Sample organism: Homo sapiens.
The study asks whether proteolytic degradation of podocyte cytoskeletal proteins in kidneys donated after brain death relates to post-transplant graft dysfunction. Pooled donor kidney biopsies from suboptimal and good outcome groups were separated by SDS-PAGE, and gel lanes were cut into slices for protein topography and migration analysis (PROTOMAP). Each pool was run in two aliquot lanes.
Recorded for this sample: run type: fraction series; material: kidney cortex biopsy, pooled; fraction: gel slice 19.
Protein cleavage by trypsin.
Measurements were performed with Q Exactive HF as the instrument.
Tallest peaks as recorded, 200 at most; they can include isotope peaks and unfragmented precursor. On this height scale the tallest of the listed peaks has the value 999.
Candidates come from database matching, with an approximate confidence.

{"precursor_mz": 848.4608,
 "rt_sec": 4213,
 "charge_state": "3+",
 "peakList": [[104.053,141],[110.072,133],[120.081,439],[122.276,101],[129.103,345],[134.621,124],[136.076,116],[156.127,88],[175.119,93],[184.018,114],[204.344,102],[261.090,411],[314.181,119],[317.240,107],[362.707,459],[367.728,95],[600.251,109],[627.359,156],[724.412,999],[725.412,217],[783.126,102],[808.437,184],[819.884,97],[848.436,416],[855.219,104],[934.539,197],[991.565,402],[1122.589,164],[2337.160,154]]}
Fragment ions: y1 +R (175.119), y6 (627.359), y6²⁺ (314.181), y7 +P (724.412), y7²⁺ (362.707), y9 +PI (934.539), y10 +G (991.565), y11 +M (1122.589), b2 +ME (261.090), b7 (808.437), M immonium (104.053), H immonium (110.072), y7+i (725.412)
ID: MELLAHLLGEKWMGPIPPAVNAR - probable
Mods: none
Explained intensity: 58%
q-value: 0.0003
Source protein: Glutathione S-transferase kappa 1 (GSTK1, Q9Y2Q3)
Precursor neutral mass: 2542.361 Da
Stretches of unproven order: M1-E2, L3-L7, L8-W12, P15-I16, P18-A22